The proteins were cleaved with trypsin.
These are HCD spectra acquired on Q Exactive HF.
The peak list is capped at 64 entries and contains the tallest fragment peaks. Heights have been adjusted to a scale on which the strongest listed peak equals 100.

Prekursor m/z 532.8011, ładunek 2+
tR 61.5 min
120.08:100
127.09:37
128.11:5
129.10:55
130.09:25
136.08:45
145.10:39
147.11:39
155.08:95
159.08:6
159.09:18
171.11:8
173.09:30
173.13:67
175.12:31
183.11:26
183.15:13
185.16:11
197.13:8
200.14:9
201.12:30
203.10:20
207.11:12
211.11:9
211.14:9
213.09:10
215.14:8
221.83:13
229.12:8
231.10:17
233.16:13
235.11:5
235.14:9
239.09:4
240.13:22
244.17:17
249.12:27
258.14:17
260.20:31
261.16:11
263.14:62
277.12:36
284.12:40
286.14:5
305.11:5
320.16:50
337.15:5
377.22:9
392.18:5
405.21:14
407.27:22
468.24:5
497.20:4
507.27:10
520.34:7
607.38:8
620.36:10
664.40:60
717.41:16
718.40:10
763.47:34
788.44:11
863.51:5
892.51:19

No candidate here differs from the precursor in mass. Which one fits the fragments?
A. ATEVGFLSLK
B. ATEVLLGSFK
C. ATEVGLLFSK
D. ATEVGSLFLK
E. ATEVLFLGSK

D, which is ATEVGSLFLK.

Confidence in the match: confident
Annotation: 120.08 [imm F], 155.08 [b2-H2O], 664.40 [y6], 129.10 [y1-H2O], 284.12 [b3-H2O], 145.10 [a2], 147.11 [y1], 763.47 [y7], 260.20 [y2], 173.09 [b2], 130.09 [y1-NH3], 240.13 [int GSL-H2O], 407.27 [y3], 892.51 [y8], 258.14 [int GSL], 405.21 [int GSLF], 607.38 [y5], 520.34 [y4], 286.14 [int EVG]